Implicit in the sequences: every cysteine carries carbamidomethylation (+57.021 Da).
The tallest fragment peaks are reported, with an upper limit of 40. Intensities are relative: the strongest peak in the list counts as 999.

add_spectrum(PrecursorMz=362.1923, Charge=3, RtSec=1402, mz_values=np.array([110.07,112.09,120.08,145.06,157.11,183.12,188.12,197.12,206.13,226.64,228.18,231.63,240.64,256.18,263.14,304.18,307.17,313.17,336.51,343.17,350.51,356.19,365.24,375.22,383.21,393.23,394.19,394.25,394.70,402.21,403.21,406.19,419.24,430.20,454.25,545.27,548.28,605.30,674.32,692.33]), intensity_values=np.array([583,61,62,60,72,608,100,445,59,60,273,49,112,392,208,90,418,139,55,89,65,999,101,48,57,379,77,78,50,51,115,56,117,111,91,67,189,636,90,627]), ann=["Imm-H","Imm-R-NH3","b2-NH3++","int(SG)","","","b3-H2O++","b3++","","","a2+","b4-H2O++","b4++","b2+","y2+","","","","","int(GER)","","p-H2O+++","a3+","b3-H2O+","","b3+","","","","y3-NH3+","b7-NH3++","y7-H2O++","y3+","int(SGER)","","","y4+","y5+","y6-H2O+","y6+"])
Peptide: RVHSGERPF - near certain
Modified residues: none
Molecular formula: C47H73N17O13
Calculated mass: 1083.5574 Da
Precursor mass error: -2.1 ppm
Bond coverage: 6 of 8
Precursor neutral mass: 1083.555 Da

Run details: Sampled organism(s): Homo sapiens. The peptide ions were fragmented by HCD.